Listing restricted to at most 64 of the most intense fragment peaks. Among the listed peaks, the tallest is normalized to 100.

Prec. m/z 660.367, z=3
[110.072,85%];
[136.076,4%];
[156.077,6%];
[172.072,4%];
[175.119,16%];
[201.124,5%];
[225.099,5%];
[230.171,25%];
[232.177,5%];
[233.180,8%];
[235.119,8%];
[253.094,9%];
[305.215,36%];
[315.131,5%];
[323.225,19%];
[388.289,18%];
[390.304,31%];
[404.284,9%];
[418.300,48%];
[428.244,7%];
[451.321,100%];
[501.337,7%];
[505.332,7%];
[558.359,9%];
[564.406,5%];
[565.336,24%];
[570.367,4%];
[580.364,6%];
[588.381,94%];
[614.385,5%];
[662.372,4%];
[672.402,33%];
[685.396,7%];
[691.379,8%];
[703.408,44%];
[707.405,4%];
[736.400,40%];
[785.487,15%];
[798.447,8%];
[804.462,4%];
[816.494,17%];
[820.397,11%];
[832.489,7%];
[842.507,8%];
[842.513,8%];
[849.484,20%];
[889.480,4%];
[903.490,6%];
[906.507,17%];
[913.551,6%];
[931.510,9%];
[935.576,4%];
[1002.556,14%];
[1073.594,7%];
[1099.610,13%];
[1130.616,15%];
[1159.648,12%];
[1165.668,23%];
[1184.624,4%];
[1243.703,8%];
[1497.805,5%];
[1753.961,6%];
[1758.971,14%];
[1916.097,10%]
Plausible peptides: {"(tmtpro)-IM(ox)GNLGAADIDHK(tmtpro)": 0.99}
PTMs: a TMTpro tag on the N-terminus, oxidation on M2 and a TMTpro tag on K13
Molecular formula: C73[13C]14H145N19[15N]4O26S
Theoretical neutral mass: 1978.0803 Da
Explained intensity: 71%
Cleavages seen: 10 of 12
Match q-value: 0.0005
Protein match: Splicing factor 3B subunit 1 (SF3B1, O75533)
Protein's organism: Homo sapiens
Precursor neutral mass: 1978.079 Da
Residues the ladder does not order: G3-N4, A8-D9
Fragment matches: {"imm(H)": 110.072, "internal GN": 172.072, "internal DH-CO": 225.099, "internal DH": 253.094, "intact tag": 305.215, "internal GAAD": 315.131, "a1": 390.304, "b1": 418.300, "y1": 451.321, "b2-CH4SO": 501.337, "b3-CH4SO": 558.359, "b2": 565.336, "y2-H2O": 570.367, "y2": 588.381, "b4-CH4SO": 672.402, "y3-H2O": 685.396, "y3": 703.408, "b4": 736.400, "b5-CH4SO": 785.487, "y4": 816.494, "b6-CH4SO": 842.507, "b5": 849.484, "b6-NH3": 889.480, "b6": 906.507, "b7-CH4SO": 913.551, "y6": 1002.556, "y7": 1073.594, "b9-CH4SO": 1099.610, "y8": 1130.616, "y9": 1243.703, "y12-CH4SO": 1497.805}

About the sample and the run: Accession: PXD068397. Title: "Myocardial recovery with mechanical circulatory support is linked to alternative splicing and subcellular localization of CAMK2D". Sample source (organism): Homo sapiens. Proteins were subjected to digestion with trypsin. Acquired on Q Exactive HF-X. Charge deconvolution was applied to those fragments whose charge was readable.